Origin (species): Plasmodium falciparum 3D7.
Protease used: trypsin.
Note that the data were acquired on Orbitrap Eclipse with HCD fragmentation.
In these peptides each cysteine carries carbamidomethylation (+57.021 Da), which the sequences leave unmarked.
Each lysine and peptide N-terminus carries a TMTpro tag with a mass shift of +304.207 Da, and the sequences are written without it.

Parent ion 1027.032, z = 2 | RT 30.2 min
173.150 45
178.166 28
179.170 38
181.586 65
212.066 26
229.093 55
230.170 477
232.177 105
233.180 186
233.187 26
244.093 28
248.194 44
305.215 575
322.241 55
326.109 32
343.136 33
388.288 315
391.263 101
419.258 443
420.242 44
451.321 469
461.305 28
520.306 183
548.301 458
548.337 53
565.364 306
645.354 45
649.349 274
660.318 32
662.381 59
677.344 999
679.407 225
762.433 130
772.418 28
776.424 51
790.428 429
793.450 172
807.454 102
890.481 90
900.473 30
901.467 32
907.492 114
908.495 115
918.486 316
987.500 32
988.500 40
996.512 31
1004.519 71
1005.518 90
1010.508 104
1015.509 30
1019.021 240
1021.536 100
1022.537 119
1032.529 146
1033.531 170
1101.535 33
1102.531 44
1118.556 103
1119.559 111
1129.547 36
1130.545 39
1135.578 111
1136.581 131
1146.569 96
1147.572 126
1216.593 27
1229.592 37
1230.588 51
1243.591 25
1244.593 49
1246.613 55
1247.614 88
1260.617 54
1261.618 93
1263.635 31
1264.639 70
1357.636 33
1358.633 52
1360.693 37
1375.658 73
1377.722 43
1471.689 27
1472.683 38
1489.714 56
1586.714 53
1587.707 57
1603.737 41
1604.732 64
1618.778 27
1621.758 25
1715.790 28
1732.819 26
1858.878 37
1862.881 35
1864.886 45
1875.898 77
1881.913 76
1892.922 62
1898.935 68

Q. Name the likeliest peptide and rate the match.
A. NEELQNNNNNNK (confidence 99%)

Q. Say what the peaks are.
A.
- int NN, 229.093
- tag ion, 305.215
- int NNN, 343.136
- a1, 391.263
- b1, 419.258
- y1, 451.321
- a2, 520.306
- b2, 548.301
- y2-17, 548.337
- y2, 565.364
- a3, 649.349
- b3-17, 660.318
- y3-17, 662.381
- b3, 677.344
- y3, 679.407
- a4, 762.433
- b4-18, 772.418
- y4-17, 776.424
- b4, 790.428
- y4, 793.450
- b5-18, 900.473
- b5-17, 901.467
- y5, 907.492
- y5 13C, 908.495
- b5, 918.486
- y6-17, 1004.519
- y6-17 13C, 1005.518
- b6-17, 1015.509
- y6, 1021.536
- y6 13C, 1022.537
- b6, 1032.529
- b6 13C, 1033.531
- y7-17, 1118.556
- y7-17 13C, 1119.559
- b7-17, 1129.547
- b7-17 13C, 1130.545
- y7, 1135.578
- y7 13C, 1136.581
- b7, 1146.569
- b7 13C, 1147.572
- b8-17, 1243.591
- y8-17, 1246.613
- b8, 1260.617
- y8, 1263.635
- b9-17, 1357.636
- b9-17 13C, 1358.633

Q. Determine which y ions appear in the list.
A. y1, y2, y3, y4, y5, y6, y7 and y8.

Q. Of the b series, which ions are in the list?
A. b1, b2, b3, b4, b5, b6, b7 and b8.

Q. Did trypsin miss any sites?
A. It has none.

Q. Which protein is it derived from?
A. Proline--tRNA ligase (proRS, Q8I5R7), residues 199 to 210.